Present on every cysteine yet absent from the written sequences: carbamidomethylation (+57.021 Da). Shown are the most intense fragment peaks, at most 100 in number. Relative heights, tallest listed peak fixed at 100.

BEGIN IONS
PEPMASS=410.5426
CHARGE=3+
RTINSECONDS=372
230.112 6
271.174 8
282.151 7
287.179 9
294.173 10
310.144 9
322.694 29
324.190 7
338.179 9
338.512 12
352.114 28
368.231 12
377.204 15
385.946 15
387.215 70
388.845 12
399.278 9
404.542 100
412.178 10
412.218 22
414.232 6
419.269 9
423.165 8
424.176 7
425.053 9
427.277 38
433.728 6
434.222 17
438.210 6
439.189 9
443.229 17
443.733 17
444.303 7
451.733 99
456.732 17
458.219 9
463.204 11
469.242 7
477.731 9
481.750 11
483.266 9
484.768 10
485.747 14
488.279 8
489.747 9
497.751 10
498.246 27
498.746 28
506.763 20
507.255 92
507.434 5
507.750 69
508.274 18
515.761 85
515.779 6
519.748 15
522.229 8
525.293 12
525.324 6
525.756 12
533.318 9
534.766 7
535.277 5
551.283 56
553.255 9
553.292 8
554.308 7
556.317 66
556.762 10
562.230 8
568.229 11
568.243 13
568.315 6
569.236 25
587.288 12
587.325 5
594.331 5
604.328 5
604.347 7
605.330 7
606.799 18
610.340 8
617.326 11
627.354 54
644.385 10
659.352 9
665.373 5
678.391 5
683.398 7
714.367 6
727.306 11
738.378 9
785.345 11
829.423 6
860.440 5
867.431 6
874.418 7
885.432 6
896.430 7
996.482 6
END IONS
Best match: QAQEEAERLR
ID confidence: 99%
Lower-ranked matches: -
Formula: C49H84N18O19
Precursor error: -8.2 ppm
Explained intensity: 50%
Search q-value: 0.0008
Source protein: Plectin (PLEC, Q15149)
Position in protein: 1628-1637
Species: Homo sapiens
Precursor neutral mass: 1228.606 Da
Stretches of unproven order: R8-R10
Ion assignments:
271.174: y2-NH3
287.179: y4^2
322.694: y5^2
387.215: y6^2
404.542: precursor-H2O^3
427.277: y3-NH3
439.189: b4-H2O
443.229: y7-NH3^2
443.733: y7-NH3^2+i
444.303: y3
451.733: y7^2
463.204: b8-NH3^2
506.763: y8-H2O^2
507.255: y8-NH3^2
515.761: y8^2
519.748: b9-NH3^2
551.283: y9^2
556.317: y4-NH3
568.243: b5-H2O
627.354: y5-NH3
644.385: y5
885.432: y7-NH3

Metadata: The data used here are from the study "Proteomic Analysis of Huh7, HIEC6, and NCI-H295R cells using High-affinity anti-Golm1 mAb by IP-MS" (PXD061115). The sample was obtained from Homo sapiens. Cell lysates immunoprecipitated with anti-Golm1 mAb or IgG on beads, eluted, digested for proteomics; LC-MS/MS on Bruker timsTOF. Sample details: strain: HIEC-6; treatment: control IgG pull-down; extract: immunoprecipitation. Proteins were digested with trypsin. Recorded on Bruker Daltonics timsTOF series.